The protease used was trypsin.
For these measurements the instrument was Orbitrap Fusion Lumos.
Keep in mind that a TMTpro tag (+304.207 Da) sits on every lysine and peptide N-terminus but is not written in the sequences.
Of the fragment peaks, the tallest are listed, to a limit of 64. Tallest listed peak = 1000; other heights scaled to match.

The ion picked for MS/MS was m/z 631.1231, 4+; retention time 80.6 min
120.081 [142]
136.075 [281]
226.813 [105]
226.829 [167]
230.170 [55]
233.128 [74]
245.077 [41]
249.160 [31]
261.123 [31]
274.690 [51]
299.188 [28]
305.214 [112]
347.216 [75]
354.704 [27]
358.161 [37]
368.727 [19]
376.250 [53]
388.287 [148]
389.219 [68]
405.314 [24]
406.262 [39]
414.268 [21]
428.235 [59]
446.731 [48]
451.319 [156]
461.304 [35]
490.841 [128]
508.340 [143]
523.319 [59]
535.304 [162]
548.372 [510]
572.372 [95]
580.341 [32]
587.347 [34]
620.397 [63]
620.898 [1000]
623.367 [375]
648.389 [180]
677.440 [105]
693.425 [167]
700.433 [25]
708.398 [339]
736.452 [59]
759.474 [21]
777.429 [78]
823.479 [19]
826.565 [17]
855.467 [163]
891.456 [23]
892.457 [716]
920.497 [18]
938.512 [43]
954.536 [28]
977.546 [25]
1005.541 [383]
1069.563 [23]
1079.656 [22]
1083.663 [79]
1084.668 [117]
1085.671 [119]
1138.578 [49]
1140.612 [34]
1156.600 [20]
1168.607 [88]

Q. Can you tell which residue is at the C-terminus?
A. Lysine, i.e. K.

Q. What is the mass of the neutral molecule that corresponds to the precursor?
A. Subtract 1.00728 from the m/z and multiply the result by 4: 2520.463 Da.

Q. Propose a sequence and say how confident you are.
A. TELEDLYLPYKPK
Conf.: 0.99
Alternative assignments: none

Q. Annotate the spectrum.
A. 136.075 Y immonium | 233.128 int PY-CO | 245.077 int ED | 261.123 int PY | 274.690 y2++ | 305.214 intact tag | 358.161 int LED | 406.262 b1+ | 414.268 y5+++ | 451.319 y1+ | 490.841 y3++ | 535.304 b2+ | 548.372 y2+ | 572.372 y4++ | 620.397 a3+ | 620.898 y5++ | 648.389 b3+ | 677.440 y6++ | 693.425 int PYK | 777.429 b4+ | 892.457 b5+ | 977.546 a6+ | 1005.541 b6+ | 1140.612 a7+ | 1168.607 b7+

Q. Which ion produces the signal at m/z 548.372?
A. Identity of m/z 548.372: y2+ - the last 2 residues (PK), charge 1+.

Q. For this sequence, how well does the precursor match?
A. The calculated m/z is 631.1238, so the error is -1.1 ppm.

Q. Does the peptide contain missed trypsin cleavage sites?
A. Zero.